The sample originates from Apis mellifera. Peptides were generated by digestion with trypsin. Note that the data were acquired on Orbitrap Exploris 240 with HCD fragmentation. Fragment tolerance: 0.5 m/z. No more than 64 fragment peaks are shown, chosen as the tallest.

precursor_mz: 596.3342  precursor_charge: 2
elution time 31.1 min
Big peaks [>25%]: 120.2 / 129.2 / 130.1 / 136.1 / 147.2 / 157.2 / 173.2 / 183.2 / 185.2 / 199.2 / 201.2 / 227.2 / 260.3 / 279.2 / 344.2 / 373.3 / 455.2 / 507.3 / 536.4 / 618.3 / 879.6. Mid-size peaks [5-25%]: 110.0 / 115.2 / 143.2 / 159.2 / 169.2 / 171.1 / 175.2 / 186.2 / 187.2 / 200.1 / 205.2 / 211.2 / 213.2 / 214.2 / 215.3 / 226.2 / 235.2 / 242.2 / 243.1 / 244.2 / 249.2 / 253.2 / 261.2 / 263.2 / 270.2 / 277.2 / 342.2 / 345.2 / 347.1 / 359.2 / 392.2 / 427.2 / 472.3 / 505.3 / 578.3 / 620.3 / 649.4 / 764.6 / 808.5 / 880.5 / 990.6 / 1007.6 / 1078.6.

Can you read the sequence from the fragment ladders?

Precursor record: m/z 596.3342 | charge 2+ | neutral mass 1190.654 Da.

y ions in order from the C-terminus, measured from water plus a proton (19.018):
y1 147.2: +128.2 = K/Q
y2 260.3: +113.1 = L/I
y3 373.3: +113.0 = L/I
y4 536.4: +163.1 = Y
y5 649.4: +113.0 = L/I
y6 764.6: +115.2 = D
y7 879.6: +115.0 = D
y8 1007.6: +128.0 = K/Q
y9 1078.6: +71.0 = A
From the final y ion to the full peptide (MH+): 113.1 = L/I

The sequence assigned to this spectrum is LAQDDLYIIK, and its computed mass is 1190.655 Da. The steps do not tell L from I or K from Q, so the letters chosen there are not shown by the ladders.

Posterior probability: 99%
Ion assignments: [(147.2, "y1"), (260.3, "y2"), (373.3, "y3"), (536.4, "y4"), (649.4, "y5"), (764.6, "y6"), (879.6, "y7"), (1007.6, "y8"), (1078.6, "y9"), (185.2, "b2"), (129.2, "y1-H2O"), (242.2, "y2-H2O"), (990.6, "y8-NH3"), (157.2, "a2"), (136.1, "imm Y"), (880.5, "y7 iso1")]